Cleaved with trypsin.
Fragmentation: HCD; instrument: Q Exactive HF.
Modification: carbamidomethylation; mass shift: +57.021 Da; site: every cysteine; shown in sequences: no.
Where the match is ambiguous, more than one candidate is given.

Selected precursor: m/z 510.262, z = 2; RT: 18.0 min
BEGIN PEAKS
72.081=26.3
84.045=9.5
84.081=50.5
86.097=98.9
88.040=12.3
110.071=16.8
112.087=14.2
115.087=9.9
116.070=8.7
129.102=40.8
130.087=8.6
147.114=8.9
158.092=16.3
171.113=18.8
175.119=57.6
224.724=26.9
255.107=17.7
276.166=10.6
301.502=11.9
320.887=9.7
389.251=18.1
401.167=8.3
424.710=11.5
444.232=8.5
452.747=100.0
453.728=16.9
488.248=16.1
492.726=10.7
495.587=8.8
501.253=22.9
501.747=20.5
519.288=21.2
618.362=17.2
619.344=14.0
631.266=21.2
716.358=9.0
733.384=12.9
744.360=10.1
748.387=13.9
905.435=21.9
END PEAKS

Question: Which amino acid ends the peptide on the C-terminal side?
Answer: Arginine, i.e. R.

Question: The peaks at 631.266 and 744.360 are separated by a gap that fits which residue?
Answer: Gap of 113.094 observed, consistent with residue mass 113.084 for leucine or isoleucine (L/I).

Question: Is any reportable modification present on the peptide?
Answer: Negative.

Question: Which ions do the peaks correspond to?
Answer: 175.119 (y1), 276.166 (y2), 389.251 (y3), 619.344 (y5), 748.387 (y6), 452.747 (y7(2+)), 631.266 (b5), 744.360 (b6), 158.092 (y1-NH3), 444.232 (y7-NH3(2+)), 255.107 (b2-NH3), 88.040 (a1), 716.358 (a6), 501.253 (prec-H2O(2+)), 501.747 (prec-NH3(2+)), 84.045 (E-H2O immonium), 86.097 (L/I immonium), 112.087 (R-NH3 immonium)

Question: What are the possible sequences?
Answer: DRETELTR
How sure: 99%